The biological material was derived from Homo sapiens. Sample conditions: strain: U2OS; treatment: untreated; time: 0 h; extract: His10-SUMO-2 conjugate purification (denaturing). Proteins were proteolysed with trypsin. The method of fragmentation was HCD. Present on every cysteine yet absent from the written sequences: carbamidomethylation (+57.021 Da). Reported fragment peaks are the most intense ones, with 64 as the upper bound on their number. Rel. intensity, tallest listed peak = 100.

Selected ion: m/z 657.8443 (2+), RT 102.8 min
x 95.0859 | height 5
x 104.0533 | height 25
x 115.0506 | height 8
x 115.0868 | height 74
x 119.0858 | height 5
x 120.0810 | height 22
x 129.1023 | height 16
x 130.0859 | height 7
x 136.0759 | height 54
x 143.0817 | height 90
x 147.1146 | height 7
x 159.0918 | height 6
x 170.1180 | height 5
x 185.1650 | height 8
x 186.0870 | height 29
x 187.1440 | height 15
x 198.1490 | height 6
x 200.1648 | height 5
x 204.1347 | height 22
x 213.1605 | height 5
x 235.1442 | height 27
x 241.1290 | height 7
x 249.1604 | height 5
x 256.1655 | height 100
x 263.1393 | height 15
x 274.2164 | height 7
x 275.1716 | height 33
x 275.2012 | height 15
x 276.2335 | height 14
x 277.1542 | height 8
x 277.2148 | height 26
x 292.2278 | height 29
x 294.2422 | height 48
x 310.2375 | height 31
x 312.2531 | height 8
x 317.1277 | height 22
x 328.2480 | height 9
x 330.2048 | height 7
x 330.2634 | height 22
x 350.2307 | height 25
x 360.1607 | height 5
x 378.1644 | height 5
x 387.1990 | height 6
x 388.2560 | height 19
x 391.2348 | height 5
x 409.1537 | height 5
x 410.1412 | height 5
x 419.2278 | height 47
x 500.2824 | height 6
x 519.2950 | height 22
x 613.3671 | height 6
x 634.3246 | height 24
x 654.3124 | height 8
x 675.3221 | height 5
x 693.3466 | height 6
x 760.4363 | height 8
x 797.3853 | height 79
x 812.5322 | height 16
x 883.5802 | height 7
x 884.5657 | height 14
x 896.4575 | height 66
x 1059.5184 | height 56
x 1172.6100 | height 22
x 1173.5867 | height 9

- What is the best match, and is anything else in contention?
  1. [+43.0058]-VLYVYDMLAGK	near certain

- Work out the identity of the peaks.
  104.0533 Imm-M, 115.0868 a_1+, 129.1023 y_1-H2O+, 130.0859 y_1-NH3+, 136.0759 Imm-Y, 143.0817 b_1+, 147.1146 y_1+, 204.1347 y_2+, 235.1442 internal YV-CO, 249.1604 internal LY-CO, 256.1655 b_2+, 263.1393 internal YV, 275.1716 y_3+, 277.1542 internal LY, 360.1607 internal DML, 378.1644 internal VYD, 388.2560 y_4+, 391.2348 a_3+, 410.1412 internal YDM, 419.2278 b_3+, 500.2824 b_4-H2O+, 519.2950 y_5+, 634.3246 y_6+, 797.3853 y_7+, 896.4575 y_8+, 1059.5184 y_9+, 1172.6100 y_10+

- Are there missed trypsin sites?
  No site was missed.

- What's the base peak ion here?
  m/z 256.1655 is identified as b_2+, representing the first 2 residues (VL), charge 1+.

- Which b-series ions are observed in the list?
  b1, b2 and b3.

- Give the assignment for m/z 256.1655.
  m/z 256.1655 is b_2+: the first 2 residues (VL), charge 1+.